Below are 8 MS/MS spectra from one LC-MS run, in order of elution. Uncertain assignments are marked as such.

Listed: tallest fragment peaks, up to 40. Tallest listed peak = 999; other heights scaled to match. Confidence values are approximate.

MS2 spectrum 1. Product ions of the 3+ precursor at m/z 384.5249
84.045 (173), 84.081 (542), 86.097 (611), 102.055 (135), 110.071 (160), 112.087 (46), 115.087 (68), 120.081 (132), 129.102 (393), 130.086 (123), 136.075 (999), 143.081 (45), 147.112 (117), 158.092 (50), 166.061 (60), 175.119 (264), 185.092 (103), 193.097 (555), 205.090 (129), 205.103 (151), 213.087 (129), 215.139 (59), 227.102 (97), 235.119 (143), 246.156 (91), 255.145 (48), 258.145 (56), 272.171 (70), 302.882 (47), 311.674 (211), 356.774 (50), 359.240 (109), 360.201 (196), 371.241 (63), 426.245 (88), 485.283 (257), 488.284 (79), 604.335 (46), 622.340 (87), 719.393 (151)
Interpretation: GYPDPHNVPR - high, 99%
PTMs: none | Backbone bonds with an ion: 6 of 9 | Taxon: Mus musculus
Peaks accounted for: immonium H = 110.071, immonium R-NH3 = 112.087, immonium Y = 136.075, y1-NH3 = 158.092, y1 = 175.119, int. PD-CO = 185.092, a2 = 193.097, int. PD = 213.087, int. PH = 235.119, y2-NH3 = 255.145, y2 = 272.171, y5++ = 311.674, y6++ = 360.201, y3 = 371.241, y4 = 485.283, y5 = 622.340, y6 = 719.393

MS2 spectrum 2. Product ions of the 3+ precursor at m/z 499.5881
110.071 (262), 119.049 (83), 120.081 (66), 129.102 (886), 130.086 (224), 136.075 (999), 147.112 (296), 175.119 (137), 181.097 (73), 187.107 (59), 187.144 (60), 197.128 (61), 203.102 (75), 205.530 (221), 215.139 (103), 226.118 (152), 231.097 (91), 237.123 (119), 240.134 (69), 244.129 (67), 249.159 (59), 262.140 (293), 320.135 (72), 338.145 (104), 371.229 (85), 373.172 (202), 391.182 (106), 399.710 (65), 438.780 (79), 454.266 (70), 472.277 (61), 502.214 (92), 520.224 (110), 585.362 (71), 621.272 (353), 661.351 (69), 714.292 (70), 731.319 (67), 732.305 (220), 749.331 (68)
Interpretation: IKELTYQTEEDK - fairly high, 95%
PTMs: none | Backbone bonds with an ion: 8 of 11 | Taxon: Mus musculus
Peaks accounted for: y1-H2O = 129.102, y1-NH3 = 130.086, immonium Y = 136.075, y1 = 147.112, int. LT-CO = 187.144, int. LT-H2O = 197.128, int. TE-CO = 203.102, int. LT = 215.139, int. TE = 231.097, y2-H2O = 244.129, y2 = 262.140, b3 = 371.229, y3-H2O = 373.172, y3 = 391.182, int. KELT = 472.277, y4-H2O = 502.214, y4 = 520.224, b5 = 585.362, y5 = 621.272, y6-H2O = 731.319, y6-NH3 = 732.305, y6 = 749.331

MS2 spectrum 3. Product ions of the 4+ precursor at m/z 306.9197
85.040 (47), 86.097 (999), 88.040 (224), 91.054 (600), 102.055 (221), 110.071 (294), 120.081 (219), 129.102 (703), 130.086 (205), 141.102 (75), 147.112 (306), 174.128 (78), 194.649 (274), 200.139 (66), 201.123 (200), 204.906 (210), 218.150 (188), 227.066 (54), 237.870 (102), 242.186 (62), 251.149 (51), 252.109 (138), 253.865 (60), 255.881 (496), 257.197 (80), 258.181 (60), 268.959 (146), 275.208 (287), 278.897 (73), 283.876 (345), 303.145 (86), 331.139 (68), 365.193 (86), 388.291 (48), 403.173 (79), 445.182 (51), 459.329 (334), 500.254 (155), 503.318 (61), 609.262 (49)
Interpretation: DIHNLEDIKK - fairly high, 90%
PTMs: none | Backbone bonds with an ion: 4 of 9 | Taxon: Mus musculus
Peaks accounted for: immonium L/I = 86.097, a1 = 88.040, immonium E = 102.055, immonium H = 110.071, y1-H2O = 129.102, y1-NH3 = 130.086, y1 = 147.112, y3++ = 194.649, a2 = 201.123, y2-H2O = 257.197, y2-NH3 = 258.181, y2 = 275.208, int. IHN = 365.193, y3 = 388.291, y4 = 503.318

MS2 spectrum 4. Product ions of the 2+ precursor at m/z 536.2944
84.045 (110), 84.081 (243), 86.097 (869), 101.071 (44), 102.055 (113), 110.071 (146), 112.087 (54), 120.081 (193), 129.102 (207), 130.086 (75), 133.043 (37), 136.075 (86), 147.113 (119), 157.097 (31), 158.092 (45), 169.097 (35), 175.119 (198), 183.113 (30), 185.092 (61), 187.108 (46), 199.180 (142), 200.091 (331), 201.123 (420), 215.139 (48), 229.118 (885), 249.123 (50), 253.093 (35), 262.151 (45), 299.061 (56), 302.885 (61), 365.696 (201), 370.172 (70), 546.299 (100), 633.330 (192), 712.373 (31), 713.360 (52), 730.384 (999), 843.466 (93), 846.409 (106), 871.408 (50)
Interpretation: VEIPSGQVSR - high, 99%
PTMs: none | Backbone bonds with an ion: 6 of 9 | Taxon: Mus musculus
Peaks accounted for: immonium E-H2O = 84.045, immonium L/I = 86.097, immonium Q = 101.071, immonium E = 102.055, immonium R-NH3 = 112.087, int. PS-CO = 157.097, y1-NH3 = 158.092, int. VS-H2O = 169.097, y1 = 175.119, int. PS = 185.092, int. VS = 187.108, a2 = 201.123, b2 = 229.118, y2 = 262.151, y7++ = 365.696, int. PSGQ = 370.172, y5 = 546.299, y6 = 633.330, y7-H2O = 712.373, y7-NH3 = 713.360, y7 = 730.384, y8 = 843.466

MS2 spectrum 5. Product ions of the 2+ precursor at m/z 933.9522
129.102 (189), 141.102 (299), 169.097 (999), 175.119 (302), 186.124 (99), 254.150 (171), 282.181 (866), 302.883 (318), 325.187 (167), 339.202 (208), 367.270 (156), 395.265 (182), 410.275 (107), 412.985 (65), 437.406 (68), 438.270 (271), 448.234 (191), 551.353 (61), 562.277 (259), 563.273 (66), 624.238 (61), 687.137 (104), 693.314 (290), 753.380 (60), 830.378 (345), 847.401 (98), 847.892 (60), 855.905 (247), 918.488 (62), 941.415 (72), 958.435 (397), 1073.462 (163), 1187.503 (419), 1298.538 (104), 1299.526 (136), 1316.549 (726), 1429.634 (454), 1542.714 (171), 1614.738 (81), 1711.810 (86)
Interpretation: GVPALIENDQHMNC(+57.02)IR - high, 99%
PTMs: carbamidomethylation on C14 | Backbone bonds with an ion: 13 of 15 | Taxon: Mus musculus
Peaks accounted for: a2 = 129.102, int. PA-CO = 141.102, int. PA = 169.097, y1 = 175.119, b3 = 254.150, int. PAL = 282.181, b4 = 325.187, int. PALI = 395.265, a5 = 410.275, b5 = 438.270, y3 = 448.234, b6 = 551.353, y4 = 562.277, y5 = 693.314, y6 = 830.378, y14++ = 855.905, y7-NH3 = 941.415, y7 = 958.435, y8 = 1073.462, y9 = 1187.503, y10-H2O = 1298.538, y10-NH3 = 1299.526, y10 = 1316.549, y11 = 1429.634, y12 = 1542.714

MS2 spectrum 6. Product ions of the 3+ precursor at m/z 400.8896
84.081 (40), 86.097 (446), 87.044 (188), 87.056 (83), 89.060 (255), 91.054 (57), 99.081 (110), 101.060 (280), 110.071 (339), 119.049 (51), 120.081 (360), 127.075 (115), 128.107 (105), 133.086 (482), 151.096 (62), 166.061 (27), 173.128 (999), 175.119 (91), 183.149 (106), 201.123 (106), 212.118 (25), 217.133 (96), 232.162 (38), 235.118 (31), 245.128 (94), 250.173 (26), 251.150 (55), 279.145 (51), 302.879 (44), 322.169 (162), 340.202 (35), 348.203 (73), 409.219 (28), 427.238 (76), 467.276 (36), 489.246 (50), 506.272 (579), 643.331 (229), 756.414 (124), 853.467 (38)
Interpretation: SIFPIHPSFR - high, 99%
PTMs: none | Backbone bonds with an ion: 7 of 9 | Taxon: Mus musculus
Peaks accounted for: immonium L/I = 86.097, immonium H = 110.071, immonium F = 120.081, a2 = 173.128, y1 = 175.119, b2 = 201.123, int. HP = 235.118, y4-NH3++ = 245.128, int. IH = 251.150, y5++ = 322.169, int. PIH = 348.203, y3 = 409.219, y7++ = 427.238, y4-NH3 = 489.246, y4 = 506.272, y5 = 643.331, y6 = 756.414, y7 = 853.467

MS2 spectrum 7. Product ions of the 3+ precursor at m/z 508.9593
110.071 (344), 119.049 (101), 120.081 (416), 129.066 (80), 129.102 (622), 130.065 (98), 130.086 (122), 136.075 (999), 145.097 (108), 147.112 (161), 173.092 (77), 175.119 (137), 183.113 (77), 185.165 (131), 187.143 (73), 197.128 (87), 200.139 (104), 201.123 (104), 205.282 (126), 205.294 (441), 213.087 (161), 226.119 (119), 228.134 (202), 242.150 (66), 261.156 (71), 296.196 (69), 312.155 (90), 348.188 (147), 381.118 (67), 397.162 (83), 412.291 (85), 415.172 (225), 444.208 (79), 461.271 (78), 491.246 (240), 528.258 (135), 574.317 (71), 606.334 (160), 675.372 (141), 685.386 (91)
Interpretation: VLGGLPDVVTIQEGK - low, 60%
Peaks accounted for: y1-H2O = 129.102, y1-NH3 = 130.086, y1 = 147.112, a2 = 185.165, y4-NH3 = 444.208, y5 = 574.317, y6 = 675.372

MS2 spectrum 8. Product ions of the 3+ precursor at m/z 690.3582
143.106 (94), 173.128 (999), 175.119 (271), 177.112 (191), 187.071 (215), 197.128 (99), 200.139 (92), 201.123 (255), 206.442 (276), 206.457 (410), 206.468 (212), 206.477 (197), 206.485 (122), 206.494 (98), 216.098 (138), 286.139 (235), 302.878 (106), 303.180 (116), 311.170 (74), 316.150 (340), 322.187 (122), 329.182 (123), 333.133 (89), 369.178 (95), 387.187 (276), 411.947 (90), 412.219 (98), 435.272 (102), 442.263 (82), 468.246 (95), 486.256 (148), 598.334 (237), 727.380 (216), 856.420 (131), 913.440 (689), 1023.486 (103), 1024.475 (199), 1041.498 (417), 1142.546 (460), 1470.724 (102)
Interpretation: SLDAVITNLTQGEEYLFR - high, 99%
PTMs: none | Backbone bonds with an ion: 14 of 17
Peaks accounted for: a2 = 173.128, y1 = 175.119, int. DA = 187.071, b2 = 201.123, int. TN = 216.098, int. DAV = 286.139, int. ITN-H2O = 311.170, b3 = 316.150, y2 = 322.187, int. ITN = 329.182, b4-H2O = 369.178, b4 = 387.187, y3 = 435.272, int. ITNL = 442.263, b5-H2O = 468.246, b5 = 486.256, y4 = 598.334, y5 = 727.380, y6 = 856.420, y7 = 913.440, y8-H2O = 1023.486, y8-NH3 = 1024.475, y8 = 1041.498, y9 = 1142.546, y12 = 1470.724

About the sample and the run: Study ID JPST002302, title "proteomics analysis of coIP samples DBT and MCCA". Sample source (organism): Mus musculus. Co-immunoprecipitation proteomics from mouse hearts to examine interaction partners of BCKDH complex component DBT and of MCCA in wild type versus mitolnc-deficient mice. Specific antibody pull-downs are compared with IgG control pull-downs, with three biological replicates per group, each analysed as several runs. Heart lysates in RIPA buffer immunoprecipitated with anti-DBT, anti-MCCA or IgG on protein G beads; tryptic peptides analysed label-free by nanoLC C18 on Q Exactive HF, positive ESI, data-dependent acquisition. Experimental condition: genotype: wild type; treatment: IgG control pull-down. Digestion enzyme: trypsin. Fragmentation mode: HCD.